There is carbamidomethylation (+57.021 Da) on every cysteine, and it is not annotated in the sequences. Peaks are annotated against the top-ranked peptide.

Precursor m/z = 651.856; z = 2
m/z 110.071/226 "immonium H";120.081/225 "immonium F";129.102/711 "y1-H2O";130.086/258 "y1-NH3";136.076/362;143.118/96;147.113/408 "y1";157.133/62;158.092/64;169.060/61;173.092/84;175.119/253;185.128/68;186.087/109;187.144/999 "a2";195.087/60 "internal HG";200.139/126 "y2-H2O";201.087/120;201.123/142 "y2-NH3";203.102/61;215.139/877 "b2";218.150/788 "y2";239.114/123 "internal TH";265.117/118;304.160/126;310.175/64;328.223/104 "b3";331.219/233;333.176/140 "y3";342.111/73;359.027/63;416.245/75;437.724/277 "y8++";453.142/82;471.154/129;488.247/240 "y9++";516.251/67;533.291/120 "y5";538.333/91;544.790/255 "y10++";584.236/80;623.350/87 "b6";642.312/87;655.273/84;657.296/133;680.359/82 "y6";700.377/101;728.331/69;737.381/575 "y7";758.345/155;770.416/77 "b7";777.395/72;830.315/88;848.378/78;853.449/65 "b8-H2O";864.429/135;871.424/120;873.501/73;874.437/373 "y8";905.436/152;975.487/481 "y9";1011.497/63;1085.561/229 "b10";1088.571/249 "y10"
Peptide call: TLITHGFTVDAK
Confidence in the match: 0.99
Other possibilities: -
Formula: C59H95N15O18 | Calculated mass: 1301.6980 Da | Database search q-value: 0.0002 | Measured neutral mass: 1301.697 Da | Residues whose order the peaks leave open: T1-L2, T8-V9

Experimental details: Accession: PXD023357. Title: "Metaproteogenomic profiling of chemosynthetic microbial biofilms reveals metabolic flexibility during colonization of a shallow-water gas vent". Sample conditions: organism: microbial mat metagenome (Epsilon- and Gammaproteobacteria); material: filamentous microbial biofilm; setting: shallow-water marine gas vent, about 3 m depth; extract: total protein, Laemmli buffer and urea, in-gel trypsin digest; method: label-free nanoLC-MS/MS, C18, Q Exactive HF, data-dependent acquisition. Proteolysis was carried out with trypsin.